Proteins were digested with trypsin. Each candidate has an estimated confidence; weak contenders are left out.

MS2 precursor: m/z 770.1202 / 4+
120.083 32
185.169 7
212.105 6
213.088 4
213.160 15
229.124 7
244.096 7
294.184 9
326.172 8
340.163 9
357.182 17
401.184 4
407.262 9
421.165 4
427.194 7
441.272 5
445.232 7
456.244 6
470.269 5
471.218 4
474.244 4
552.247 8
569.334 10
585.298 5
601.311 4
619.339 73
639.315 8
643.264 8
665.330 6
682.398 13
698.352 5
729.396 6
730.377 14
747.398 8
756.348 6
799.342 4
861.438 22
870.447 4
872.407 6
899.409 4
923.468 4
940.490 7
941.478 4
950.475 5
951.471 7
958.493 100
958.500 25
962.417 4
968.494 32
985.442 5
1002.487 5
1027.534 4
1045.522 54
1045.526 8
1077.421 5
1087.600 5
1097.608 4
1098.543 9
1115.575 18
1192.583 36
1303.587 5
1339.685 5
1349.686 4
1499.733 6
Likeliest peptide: IMSTPWLQVC(cam)NTFPVLLDYC(cam)PGSHNK
Assignment confidence: tentative
Matched peaks: 120.083 imm F; 639.315 y6; 1499.733 y13; 1077.421 y9; 1303.587 y11; 799.342 y7; 962.417 y8
Probably co-isolated: LVIDQIDNGFFSPNQPDLFK (3+), giving 407.262 y3; 619.339 y5; 747.398 y6; 861.438 y7; 958.493 y8; 968.494 b9; 1045.522 y9; 1192.583 y10